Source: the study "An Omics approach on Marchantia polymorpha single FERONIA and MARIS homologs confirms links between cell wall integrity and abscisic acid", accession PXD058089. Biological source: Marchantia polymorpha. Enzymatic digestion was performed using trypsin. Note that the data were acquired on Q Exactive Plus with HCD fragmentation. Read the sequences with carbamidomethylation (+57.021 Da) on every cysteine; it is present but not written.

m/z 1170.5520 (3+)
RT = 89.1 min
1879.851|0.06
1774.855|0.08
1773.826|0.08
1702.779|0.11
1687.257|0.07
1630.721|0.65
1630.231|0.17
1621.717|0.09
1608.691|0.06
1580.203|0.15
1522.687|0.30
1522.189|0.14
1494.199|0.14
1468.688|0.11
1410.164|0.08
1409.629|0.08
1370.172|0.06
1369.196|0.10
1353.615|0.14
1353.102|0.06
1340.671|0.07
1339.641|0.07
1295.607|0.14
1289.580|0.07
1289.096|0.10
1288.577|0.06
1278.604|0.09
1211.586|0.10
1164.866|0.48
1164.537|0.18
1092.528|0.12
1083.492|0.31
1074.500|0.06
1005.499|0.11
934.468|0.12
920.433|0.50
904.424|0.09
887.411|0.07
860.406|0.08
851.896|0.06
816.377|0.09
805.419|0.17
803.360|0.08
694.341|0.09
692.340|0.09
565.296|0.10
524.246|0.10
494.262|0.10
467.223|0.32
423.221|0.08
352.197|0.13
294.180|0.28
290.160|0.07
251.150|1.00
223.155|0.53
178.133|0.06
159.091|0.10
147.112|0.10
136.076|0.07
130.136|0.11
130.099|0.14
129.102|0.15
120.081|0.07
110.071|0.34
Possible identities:
1. HLTDGPALEASWEESLAAYEQKYPEEAAEFK	99%
Mods: none; Molecular formula: C158H229N37O54; Monoisotopic mass: 3508.6311 Da; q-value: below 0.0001; From protein: transketolase (AXG93_3340s1130, A0A176VV86); Position in protein: 512-542; Taxon: Marchantia polymorpha; Observed mass: 3508.634 Da; Residues the ladder does not order: H1-L2, P6-A7, E13-L16, P24-E25
Labelled peaks:
1879.851|0.06 (unknown)
1774.855|0.08 (unknown)
1773.826|0.08 (y15)
1702.779|0.11 (y14)
1687.257|0.07 (unknown)
1630.721|0.65 (y29^2+ 13C)
1630.231|0.17 (y29^2+)
1621.717|0.09 (y29-NH3^2+)
1608.691|0.06 (unknown)
1580.203|0.15 (unknown)
1522.687|0.30 (y27^2+ 13C)
1522.189|0.14 (y27^2+)
1494.199|0.14 (unknown)
1468.688|0.11 (y12)
1410.164|0.08 (unknown)
1409.629|0.08 (unknown)
1370.172|0.06 (unknown)
1369.196|0.10 (unknown)
1353.615|0.14 (y23^2+ 13C)
1353.102|0.06 (y23^2+)
1340.671|0.07 (unknown)
1339.641|0.07 (y11)
1295.607|0.14 (b23^2+)
1289.580|0.07 (unknown)
1289.096|0.10 (unknown)
1288.577|0.06 (y22^2+)
1278.604|0.09 (b12)
1211.586|0.10 (y10)
1164.866|0.48 (precursor-NH3^3+)
1164.537|0.18 (precursor-H2O^3+)
1092.528|0.12 (b11)
1083.492|0.31 (y9)
1074.500|0.06 (unknown)
1005.499|0.11 (b10)
934.468|0.12 (b9)
920.433|0.50 (y8)
904.424|0.09 (b17^2+)
887.411|0.07 (y15^2+)
860.406|0.08 (unknown)
851.896|0.06 (y14^2+)
816.377|0.09 (y13^2+)
805.419|0.17 (b8)
803.360|0.08 (b15-H2O^2+)
694.341|0.09 (y6)
692.340|0.09 (b7)
565.296|0.10 (y5)
524.246|0.10 (b5)
494.262|0.10 (y4)
467.223|0.32 (b4)
423.221|0.08 (y3)
352.197|0.13 (b3)
294.180|0.28 (y2)
290.160|0.07 (unknown)
251.150|1.00 (b2)
223.155|0.53 (a2)
178.133|0.06 (unknown)
159.091|0.10 (imm. W)
147.112|0.10 (y1)
136.076|0.07 (imm. Y)
130.136|0.11 (unknown)
130.099|0.14 (unknown)
129.102|0.15 (y1-H2O)
120.081|0.07 (imm. F)
110.071|0.34 (imm. H)